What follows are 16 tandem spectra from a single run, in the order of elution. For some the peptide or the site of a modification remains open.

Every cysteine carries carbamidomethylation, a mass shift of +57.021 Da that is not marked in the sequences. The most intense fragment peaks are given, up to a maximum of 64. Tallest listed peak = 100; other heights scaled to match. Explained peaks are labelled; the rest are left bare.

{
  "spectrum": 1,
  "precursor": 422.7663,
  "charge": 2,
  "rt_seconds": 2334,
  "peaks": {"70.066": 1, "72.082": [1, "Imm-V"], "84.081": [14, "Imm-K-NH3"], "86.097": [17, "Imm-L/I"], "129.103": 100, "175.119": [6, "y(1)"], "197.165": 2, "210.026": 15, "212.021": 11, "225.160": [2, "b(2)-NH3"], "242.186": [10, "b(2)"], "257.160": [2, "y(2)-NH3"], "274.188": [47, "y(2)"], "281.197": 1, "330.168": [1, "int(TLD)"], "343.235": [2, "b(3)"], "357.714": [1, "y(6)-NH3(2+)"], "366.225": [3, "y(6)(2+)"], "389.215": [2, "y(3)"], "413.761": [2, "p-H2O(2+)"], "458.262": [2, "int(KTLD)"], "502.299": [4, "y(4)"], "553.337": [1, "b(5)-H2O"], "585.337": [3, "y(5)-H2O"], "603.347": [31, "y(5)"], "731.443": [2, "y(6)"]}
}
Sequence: LKTLDVR
Probability correct: 0.50
Next best: IKTLDVR - 0.50
Observed mass: 843.518 Da

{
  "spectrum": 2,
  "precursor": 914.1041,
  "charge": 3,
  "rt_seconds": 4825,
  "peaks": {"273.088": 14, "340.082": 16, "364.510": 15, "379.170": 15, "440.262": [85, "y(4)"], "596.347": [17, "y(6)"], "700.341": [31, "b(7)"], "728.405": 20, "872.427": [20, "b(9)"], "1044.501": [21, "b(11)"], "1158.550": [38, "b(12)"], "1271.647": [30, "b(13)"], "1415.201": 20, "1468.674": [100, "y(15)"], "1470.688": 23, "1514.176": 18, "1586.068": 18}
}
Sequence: RGNDSAVTATANLPDGEEGNSSGVPAPR as its M+1 isotope
Probability correct: 0.90
Observed mass: 2739.290 Da (M+1 peak)

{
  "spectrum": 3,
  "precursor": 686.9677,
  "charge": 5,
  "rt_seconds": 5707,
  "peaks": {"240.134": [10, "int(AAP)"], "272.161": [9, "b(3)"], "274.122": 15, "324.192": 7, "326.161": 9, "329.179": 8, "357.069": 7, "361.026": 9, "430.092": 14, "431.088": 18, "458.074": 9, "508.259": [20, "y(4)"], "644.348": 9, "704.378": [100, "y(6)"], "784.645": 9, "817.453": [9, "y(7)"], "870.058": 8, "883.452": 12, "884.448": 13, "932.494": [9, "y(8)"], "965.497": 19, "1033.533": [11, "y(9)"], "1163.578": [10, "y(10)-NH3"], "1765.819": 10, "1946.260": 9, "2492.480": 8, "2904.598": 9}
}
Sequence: TAVSAAPAAPAKPAPAKGTPPANPNFTDIPVTTMR as its M+2 isotope
Probability correct: 0.60
Observed mass: 3429.802 Da (M+2 peak)

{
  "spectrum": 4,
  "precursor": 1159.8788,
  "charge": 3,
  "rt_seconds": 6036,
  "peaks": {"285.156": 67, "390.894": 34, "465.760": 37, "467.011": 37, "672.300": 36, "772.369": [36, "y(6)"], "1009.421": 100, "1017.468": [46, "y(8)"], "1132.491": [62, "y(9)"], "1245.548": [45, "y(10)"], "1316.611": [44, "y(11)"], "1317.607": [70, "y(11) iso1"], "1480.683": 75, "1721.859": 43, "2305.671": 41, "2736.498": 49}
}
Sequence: AMVSSGGGGVTSEHKQQNQLYALDNMSIEMHR as its M+2 isotope
Probability correct: 0.60
Observed mass: 3476.615 Da (M+2 peak)

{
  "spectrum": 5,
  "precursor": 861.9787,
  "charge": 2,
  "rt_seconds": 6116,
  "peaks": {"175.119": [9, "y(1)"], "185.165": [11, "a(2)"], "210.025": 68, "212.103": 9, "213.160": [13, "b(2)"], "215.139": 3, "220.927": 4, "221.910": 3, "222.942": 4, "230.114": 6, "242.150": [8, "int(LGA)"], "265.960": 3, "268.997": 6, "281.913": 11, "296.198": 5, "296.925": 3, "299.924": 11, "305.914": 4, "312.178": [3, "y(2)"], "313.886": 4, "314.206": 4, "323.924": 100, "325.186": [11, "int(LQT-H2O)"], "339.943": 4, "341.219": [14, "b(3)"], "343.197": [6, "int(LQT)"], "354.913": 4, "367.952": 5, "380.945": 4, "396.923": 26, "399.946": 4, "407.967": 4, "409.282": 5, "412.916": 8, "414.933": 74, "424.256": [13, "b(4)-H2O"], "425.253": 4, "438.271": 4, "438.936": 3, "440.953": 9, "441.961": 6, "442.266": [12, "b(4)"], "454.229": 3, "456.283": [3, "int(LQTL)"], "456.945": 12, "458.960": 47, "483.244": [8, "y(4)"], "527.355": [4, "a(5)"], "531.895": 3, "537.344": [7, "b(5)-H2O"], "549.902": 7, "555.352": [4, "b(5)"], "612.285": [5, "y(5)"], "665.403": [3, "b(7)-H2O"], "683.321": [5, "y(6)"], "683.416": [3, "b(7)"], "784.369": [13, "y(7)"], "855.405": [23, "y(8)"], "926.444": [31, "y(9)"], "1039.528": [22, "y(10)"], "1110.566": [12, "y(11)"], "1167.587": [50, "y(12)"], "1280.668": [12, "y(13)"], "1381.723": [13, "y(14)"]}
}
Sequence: VLQTLGALAATAEGNHR as its M+1 isotope
Probability correct: 0.90
Observed mass: 1721.943 Da (M+1 peak)

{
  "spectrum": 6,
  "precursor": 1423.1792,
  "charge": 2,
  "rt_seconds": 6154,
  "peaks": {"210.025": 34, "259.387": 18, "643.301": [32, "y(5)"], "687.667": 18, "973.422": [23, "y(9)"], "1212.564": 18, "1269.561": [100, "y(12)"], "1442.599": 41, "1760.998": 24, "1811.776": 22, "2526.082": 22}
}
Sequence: LVSQYGQASVNAALGDPQASAGDMAHER as its M+2 isotope
Probability correct: 0.60
Observed mass: 2844.344 Da (M+2 peak)

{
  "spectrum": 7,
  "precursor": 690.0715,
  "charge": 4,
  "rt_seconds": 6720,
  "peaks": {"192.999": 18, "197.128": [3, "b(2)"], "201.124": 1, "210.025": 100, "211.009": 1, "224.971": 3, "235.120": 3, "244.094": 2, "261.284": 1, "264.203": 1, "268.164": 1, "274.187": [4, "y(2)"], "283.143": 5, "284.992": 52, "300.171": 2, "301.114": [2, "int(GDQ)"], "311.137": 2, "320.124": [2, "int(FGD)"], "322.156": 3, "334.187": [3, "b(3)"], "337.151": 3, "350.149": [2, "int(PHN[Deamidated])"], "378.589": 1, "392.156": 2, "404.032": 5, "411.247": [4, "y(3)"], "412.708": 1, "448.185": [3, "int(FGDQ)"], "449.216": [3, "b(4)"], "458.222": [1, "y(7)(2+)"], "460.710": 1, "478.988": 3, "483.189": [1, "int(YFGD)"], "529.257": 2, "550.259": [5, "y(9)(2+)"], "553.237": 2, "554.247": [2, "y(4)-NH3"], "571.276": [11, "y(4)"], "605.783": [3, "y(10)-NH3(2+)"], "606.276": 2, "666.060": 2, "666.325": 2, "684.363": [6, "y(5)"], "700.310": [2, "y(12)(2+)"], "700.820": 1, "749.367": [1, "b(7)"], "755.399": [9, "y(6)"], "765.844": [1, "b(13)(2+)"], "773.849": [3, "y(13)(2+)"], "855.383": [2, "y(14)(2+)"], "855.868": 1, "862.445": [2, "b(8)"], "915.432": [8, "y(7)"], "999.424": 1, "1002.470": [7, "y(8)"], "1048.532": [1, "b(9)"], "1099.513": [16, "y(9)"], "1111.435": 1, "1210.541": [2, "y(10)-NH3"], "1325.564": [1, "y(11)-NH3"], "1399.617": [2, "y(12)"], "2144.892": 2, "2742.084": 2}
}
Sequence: VPHN[Deamidated]GKDIWYFGDQPSCALCHVR
Probability correct: 0.98
Precursor mass error: -0.7 ppm; Observed mass: 2756.257 Da

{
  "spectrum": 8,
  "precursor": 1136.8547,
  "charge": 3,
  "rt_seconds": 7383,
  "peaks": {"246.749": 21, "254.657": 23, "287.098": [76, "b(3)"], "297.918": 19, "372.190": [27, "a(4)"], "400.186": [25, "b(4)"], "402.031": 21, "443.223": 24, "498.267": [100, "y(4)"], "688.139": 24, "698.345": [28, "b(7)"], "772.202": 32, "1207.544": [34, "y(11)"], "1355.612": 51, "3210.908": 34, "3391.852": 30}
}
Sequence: DGNIAQVPANLMPNHATENPDGGATMYEPPER as its M+2 isotope
Probability correct: 0.30
Next best: DGNIAQVPANLMPN[Deamidated]HATENPDGGATMYEPPER as its M+1 isotope - 0.10; DGNIAQVPAN[Deamidated]LMPNHATENPDGGATMYEPPER as its M+1 isotope - 0.10; DGNIAQVPANLMPNHATEN[Deamidated]PDGGATMYEPPER as its M+1 isotope - 0.05
Observed mass: 3407.542 Da (M+2 peak)

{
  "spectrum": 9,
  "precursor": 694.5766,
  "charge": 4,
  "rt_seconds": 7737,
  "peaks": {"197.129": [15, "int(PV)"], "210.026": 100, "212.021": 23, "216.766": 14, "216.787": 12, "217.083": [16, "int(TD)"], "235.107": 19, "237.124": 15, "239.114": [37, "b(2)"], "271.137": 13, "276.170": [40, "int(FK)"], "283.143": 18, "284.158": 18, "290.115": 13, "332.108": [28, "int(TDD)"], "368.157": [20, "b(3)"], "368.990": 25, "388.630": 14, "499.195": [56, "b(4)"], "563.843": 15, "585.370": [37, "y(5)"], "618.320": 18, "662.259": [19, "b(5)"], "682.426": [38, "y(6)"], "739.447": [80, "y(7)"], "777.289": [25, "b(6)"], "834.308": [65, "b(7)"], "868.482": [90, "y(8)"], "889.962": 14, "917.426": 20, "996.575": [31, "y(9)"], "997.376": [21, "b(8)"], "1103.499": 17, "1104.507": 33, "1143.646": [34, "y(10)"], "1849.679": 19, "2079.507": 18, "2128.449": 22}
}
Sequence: HTEMYDGYTDDFGVFKEGPPVTLR as its M+1 isotope
Probability correct: 0.99
Observed mass: 2774.277 Da (M+1 peak)

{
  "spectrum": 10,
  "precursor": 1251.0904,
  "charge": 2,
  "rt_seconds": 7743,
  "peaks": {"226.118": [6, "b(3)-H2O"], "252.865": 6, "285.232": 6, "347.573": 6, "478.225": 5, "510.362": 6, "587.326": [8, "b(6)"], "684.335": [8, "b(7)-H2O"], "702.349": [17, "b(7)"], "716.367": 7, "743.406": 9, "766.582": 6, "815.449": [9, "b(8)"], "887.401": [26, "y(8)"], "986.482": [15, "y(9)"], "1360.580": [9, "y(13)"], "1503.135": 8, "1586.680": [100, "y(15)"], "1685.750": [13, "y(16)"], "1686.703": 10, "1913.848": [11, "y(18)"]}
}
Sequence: VGSVMLDIVPEGSDDVPEAASPCR as its M+1 isotope
Probability correct: 0.90
Observed mass: 2500.166 Da (M+1 peak)

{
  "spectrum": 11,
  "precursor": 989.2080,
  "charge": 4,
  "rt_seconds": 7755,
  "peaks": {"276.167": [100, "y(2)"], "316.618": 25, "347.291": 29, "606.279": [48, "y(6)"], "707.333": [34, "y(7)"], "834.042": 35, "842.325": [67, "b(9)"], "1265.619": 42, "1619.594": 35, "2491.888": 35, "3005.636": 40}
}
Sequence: HSDAESSGAPKQNAFGFMDADRLDDLAASQLTASGDTR as its M+1 isotope
Probability correct: 0.60
Observed mass: 3952.803 Da (M+1 peak)

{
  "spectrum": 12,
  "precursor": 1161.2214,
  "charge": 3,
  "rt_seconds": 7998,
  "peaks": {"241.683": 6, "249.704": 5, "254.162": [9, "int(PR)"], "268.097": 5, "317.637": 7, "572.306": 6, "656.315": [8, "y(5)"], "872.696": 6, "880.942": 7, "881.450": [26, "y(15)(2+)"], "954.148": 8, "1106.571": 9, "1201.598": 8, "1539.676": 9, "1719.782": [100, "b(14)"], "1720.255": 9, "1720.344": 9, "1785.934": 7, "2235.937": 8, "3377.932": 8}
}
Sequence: GWSTWEYNRDVIPDPRPFPEPAVN[Deamidated]NYFGR as its M+1 isotope
Probability correct: 0.55
Observed mass: 3480.642 Da (M+1 peak)

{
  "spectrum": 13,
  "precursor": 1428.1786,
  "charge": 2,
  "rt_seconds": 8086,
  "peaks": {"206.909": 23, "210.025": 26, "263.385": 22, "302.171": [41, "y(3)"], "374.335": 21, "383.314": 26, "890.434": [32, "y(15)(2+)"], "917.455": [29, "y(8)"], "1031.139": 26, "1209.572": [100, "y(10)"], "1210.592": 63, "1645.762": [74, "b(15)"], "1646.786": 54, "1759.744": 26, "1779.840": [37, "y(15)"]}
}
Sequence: ILDESGFPTDARVEDYERWMAAPSV as its M+1 isotope
Probability correct: 0.60
Observed mass: 2854.343 Da (M+1 peak)

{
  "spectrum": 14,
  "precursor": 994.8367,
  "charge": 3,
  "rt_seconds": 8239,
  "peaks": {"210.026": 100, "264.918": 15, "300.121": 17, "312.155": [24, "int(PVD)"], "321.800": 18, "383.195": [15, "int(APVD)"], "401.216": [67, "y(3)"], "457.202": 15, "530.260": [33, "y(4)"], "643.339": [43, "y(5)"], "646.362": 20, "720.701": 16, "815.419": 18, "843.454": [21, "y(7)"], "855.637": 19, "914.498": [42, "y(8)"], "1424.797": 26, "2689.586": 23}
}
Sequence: AAVTTTTTTNSMAPVDSASFLATVLEPER as its M+1 isotope
Probability correct: 0.60
Observed mass: 2981.488 Da (M+1 peak)

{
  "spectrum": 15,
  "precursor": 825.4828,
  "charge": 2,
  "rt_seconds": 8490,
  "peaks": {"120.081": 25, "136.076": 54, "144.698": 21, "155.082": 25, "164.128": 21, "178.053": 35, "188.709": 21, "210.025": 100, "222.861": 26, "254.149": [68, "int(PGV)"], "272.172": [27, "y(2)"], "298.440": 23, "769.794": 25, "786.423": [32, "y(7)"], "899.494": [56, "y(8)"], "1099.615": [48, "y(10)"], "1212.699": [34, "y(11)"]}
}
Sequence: ALPGVLSILSDLAQPR
Probability correct: 0.90
Precursor mass error: -0.1 ppm; Observed mass: 1648.951 Da; Cleavage: one end was not made by the enzyme

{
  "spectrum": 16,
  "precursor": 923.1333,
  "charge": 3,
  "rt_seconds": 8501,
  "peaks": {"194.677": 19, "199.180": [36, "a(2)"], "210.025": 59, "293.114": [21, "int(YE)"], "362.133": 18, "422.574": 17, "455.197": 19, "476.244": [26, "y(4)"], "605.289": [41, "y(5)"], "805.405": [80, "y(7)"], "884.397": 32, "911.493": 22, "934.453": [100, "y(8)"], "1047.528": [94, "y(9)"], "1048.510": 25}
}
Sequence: LLPPEM[Oxidation]GPFQYESTLIESIETAER as its M+1 isotope
Probability correct: 0.60
Observed mass: 2766.378 Da (M+1 peak)

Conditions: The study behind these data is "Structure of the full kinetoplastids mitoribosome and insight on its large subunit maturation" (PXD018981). Organisms in this study: Leishmania tarentolae and Trypanosoma cruzi cruzi. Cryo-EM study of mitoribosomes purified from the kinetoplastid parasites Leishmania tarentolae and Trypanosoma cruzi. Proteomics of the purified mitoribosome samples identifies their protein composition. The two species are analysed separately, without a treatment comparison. The enzyme used for digestion was trypsin. Measured on Q Exactive.